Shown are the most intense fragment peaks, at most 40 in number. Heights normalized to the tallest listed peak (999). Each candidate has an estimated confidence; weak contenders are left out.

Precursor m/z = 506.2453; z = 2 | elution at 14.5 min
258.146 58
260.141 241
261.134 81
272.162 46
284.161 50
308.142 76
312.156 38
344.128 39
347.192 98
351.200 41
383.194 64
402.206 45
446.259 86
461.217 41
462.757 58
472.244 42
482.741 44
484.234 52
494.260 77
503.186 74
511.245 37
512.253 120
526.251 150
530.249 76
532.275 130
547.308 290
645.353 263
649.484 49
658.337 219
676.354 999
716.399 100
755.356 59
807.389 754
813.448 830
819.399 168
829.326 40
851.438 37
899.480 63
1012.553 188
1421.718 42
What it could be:
#1 [Carbamidomethyl]-FMETVAEK (moderate)
Explained peaks: 676.354 = y6 | 807.389 = y7 | 547.308 = y5 | 658.337 = y6-H2O | 347.192 = y3 | 446.259 = y4 | 308.142 = a2 | 258.146 = y2-H2O | 272.162 = internal-TVA

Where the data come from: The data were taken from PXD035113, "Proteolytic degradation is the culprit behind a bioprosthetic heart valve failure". Source species: Homo sapiens. Cleaved with trypsin. Instrument | maXis.